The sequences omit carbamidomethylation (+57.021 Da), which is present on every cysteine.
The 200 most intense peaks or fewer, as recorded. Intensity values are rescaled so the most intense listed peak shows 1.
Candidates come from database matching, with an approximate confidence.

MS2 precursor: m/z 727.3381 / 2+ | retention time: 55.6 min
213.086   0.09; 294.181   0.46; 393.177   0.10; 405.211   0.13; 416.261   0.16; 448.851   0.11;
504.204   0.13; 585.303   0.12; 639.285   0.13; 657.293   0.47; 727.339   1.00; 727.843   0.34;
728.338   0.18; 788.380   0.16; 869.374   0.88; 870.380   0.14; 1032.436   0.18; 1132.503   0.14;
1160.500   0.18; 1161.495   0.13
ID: EREQNPDYQFK [90%]
Modifications: none; Molecular formula: C63H92N18O22; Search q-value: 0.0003; Precursor neutral mass: 1452.662 Da
Assignments:
213.086	internal PD
294.181	y2
405.211	y3-NH3
585.303	y4
639.285	b5-H2O
657.293	b5
727.339	parent 2+
727.843	parent 2+ 13C
728.338	parent 2+ 13C2
869.374	b7
870.380	b7 13C
1032.436	b8
1132.503	a9
1160.500	b9
1161.495	b9 13C

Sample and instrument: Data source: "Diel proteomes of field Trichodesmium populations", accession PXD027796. Experimental condition: organism: Trichodesmium; material: colonies of mixed morphology; setting: open ocean surface, subtropical Atlantic; extract: SDS protein extract, tryptic digest. Peptides were produced with trypsin as the protease. Instrument | Q Exactive HF.